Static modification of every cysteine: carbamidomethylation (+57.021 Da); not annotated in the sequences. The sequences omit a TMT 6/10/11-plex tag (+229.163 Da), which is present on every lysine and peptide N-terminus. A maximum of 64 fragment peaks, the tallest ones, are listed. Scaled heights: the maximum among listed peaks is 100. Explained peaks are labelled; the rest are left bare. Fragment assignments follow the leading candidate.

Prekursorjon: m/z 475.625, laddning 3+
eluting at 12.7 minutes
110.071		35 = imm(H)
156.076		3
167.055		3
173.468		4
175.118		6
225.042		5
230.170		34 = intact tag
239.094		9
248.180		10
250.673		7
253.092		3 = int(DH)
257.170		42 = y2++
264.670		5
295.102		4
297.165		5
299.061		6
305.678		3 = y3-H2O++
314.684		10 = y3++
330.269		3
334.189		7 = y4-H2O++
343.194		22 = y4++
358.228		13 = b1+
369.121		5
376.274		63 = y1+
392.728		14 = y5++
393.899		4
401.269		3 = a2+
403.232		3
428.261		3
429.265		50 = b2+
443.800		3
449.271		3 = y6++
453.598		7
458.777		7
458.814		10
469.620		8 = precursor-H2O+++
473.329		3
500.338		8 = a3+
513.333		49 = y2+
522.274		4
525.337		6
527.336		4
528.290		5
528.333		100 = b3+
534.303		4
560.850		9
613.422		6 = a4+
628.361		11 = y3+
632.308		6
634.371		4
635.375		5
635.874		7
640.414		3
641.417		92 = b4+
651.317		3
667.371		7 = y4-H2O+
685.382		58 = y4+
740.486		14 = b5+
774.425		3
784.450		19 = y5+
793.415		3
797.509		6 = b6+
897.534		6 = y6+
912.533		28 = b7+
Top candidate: QAVLVGDHK (very strong)
Elemental formula: C58[13C]8H111N15[15N]2O17; Calculated mass: 1423.8553 Da; Matched intensity: 80%; Cleavages seen: 8 of 8; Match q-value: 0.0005; Taxon: Chaetomium thermophilum; Order taken from the database: none

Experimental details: Origin (species): Thermochaetoides thermophila. Sample details: strain: CGMCC 3.17990; material: mycelium; medium: CCM medium; time: 3 days growth; temperature: 30, 50 and 55 °C mixed in one TMT set; fraction: 5. Protein digestion was performed with trypsin. Setup: Q Exactive Plus, HCD.